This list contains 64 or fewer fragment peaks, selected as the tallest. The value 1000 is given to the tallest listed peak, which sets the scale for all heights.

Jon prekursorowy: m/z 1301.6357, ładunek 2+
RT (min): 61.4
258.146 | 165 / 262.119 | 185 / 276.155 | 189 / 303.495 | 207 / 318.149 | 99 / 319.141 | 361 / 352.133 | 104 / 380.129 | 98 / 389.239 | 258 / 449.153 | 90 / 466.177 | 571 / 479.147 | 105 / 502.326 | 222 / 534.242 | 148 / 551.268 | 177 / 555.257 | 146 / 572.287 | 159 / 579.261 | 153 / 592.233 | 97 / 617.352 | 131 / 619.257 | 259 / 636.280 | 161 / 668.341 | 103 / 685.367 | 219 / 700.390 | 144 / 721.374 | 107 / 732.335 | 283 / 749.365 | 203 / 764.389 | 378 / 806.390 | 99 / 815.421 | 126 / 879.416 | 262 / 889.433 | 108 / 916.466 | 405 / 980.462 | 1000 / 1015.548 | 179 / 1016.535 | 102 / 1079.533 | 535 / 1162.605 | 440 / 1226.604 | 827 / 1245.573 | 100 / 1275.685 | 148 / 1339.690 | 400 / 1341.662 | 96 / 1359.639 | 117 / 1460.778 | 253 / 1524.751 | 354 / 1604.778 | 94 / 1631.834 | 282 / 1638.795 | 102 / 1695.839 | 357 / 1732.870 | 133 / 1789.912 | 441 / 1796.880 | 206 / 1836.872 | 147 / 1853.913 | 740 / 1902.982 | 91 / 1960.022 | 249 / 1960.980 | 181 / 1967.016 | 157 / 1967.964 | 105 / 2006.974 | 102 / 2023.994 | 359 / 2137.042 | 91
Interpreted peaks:
276.16 → y2
389.24 → y3
502.33 → y4
617.35 → y5
764.39 → y6
879.42 → y7
980.46 → y8
1079.53 → y9
1226.60 → y10
1339.69 → y11
1524.75 → y13
1638.80 → y14
1695.84 → y15
1796.88 → y16
1853.91 → y17
1967.02 → y18
2023.99 → y19
262.12 → b2
319.14 → b3
466.18 → b4
579.26 → b5
636.28 → b6
749.37 → b7
806.39 → b8
258.15 → y2-H2O
700.39 → y6-CH4SO
815.42 → y7-CH4SO
916.47 → y8-CH4SO
1162.61 → y10-CH4SO
1275.69 → y11-CH4SO
1631.83 → y15-CH4SO
1732.87 → y16-CH4SO
1789.91 → y17-CH4SO
1836.87 → y17-NH3
1902.98 → y18-CH4SO
2006.97 → y19-NH3
449.15 → b4-NH3
572.29 → b6-CH4SO
619.26 → b6-NH3
685.37 → b7-CH4SO
732.34 → b7-NH3
889.43 → b9-H2O
1245.57 → b13-H2O
1359.64 → b14-NH3
1604.78 → b16-H2O
551.27 → a5
721.37 → a7
318.15 → internal GM[Oxidation]L
352.13 → internal FGM[Oxidation]
479.15 → internal TDM[Oxidation]D
Call: NFGM[Oxidation]LGLGTGNGQIFVTDM[Oxidation]DLIEK [99%]
Mods: oxidation on M4 and oxidation on M19
Chemical formula: C113H180N28O38S2
Calculated mass: 2601.2455 Da
Error: +4.4 ppm
Bonds covered: 20 of 23
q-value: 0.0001
Protein: E1 ubiquitin-activating enzyme (Uba1, Q8T0L3)
Species: Drosophila melanogaster
Precursor neutral mass: 2601.257 Da

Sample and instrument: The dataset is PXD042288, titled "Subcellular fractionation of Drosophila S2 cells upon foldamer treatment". Taxon: Drosophila melanogaster. Experimental condition: material: cultured cells; medium: Schneider's Drosophila medium; time: 48 h. The proteins had been digested by trypsin. Tandem mass spectra were obtained on Q Exactive HF by means of HCD fragmentation.